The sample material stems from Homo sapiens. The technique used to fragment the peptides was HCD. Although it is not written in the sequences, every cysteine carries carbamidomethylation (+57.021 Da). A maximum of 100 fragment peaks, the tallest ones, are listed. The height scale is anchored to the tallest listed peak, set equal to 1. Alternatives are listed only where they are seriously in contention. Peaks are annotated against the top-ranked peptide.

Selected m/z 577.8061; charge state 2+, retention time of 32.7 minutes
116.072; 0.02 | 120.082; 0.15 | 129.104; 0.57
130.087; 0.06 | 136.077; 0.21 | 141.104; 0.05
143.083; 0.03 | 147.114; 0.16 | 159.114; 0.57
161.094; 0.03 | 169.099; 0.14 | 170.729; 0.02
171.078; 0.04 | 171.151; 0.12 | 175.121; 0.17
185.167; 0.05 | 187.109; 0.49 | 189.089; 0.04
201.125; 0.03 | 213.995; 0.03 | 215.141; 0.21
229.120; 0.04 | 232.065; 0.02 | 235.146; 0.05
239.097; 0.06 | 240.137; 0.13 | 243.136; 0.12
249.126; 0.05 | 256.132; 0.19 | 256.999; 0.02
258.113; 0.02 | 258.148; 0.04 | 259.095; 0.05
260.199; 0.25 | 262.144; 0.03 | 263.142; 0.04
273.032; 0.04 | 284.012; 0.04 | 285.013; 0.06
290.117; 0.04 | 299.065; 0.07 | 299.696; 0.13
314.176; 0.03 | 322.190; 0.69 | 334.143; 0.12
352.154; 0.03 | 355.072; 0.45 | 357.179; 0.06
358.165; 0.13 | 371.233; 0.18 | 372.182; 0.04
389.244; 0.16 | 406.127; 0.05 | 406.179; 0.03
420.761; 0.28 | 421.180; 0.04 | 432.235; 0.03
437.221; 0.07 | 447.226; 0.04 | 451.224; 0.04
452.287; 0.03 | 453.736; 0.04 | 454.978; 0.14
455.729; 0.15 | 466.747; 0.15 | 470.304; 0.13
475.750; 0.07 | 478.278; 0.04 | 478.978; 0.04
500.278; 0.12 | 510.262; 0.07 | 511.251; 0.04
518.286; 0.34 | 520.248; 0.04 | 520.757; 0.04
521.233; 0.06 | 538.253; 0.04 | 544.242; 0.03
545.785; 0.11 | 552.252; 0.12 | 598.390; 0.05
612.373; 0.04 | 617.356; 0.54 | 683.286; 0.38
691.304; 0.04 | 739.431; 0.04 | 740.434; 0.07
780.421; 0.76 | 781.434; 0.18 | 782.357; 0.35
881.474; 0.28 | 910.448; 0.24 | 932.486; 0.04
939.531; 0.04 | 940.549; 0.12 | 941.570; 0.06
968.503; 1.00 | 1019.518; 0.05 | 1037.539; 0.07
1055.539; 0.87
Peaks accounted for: 147.114 (y1); 260.199 (y2); 389.244 (y3); 518.286 (y4); 617.356 (y5); 780.421 (y6); 881.474 (y7); 968.503 (y8); 1055.539 (y9); 187.109 (b2); 538.253 (b5); 129.104 (y1-H2O); 130.087 (y1-NH3); 371.233 (y3-H2O); 500.278 (y4-H2O); 432.235 (y7-H2O++); 475.750 (y8-H2O++); 169.099 (b2-H2O); 256.132 (b3-H2O); 357.179 (b4-H2O); 520.248 (b5-H2O); 159.114 (a2); 510.262 (a5); 161.094 (int. ST-CO); 171.078 (int. ST-H2O); 189.089 (int. ST); 201.125 (int. VE-CO); 215.141 (int. EL-CO); 229.120 (int. VE); 235.146 (int. YV-CO); 243.136 (int. EL); 259.095 (int. EE); 263.142 (int. YV); 334.143 (int. STY-H2O); 352.154 (int. STY); 358.165 (int. VEE); 372.182 (int. EEL); 451.224 (int. STYV); 521.233 (int. YVEE); 136.077 (imm(Y))
Top hit: VSSTYVEELK, probability 0.99
Backbone bonds with an ion: 9 of 9
Taxon: Homo sapiens
Measured neutral mass: 1153.598 Da
Stretches of unproven order: none